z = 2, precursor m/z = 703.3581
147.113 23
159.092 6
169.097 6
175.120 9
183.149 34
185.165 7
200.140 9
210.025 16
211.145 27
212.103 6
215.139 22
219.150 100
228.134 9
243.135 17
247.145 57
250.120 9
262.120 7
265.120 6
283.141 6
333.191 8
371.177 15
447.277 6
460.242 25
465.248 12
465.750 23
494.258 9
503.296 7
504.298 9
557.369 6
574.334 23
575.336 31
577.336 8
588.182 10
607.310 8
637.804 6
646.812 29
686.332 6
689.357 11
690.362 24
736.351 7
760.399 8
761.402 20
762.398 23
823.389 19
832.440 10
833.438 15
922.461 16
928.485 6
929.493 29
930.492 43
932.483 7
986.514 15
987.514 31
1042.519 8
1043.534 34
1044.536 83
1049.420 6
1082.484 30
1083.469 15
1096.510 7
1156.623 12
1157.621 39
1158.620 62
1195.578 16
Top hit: LPLC[Carbamidomethyl]VSEFPSEK [99%]
Modifications: carbamidomethylation on C4
Precursor error: +4.1 ppm
Bonds covered: 10 of 11
Precursor neutral mass: 1404.702 Da
Fragment matches: 147.113 -> y1 | 460.242 -> y4 | 607.310 -> y5 | 736.351 -> y6 | 823.389 -> y7 | 922.461 -> y8 | 1082.484 -> y9 | 1195.578 -> y10 | 646.812 -> y11++ | 211.145 -> b2 | 1043.534 -> b9 | 637.804 -> y11-H2O++ | 183.149 -> a2 | 371.177 -> internal PLC[Carbamidomethyl]

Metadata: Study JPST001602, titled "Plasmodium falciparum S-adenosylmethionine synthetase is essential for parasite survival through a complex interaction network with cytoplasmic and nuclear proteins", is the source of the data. Recorded for this sample: organism: Plasmodium falciparum; strain: NF54; extract: streptavidin pull-down of biotinylated proteins; method: nanoLC-MS/MS Orbitrap Exploris 480 DDA positive mode. Proteolysis was carried out with trypsin. Fragmentation technique: HCD.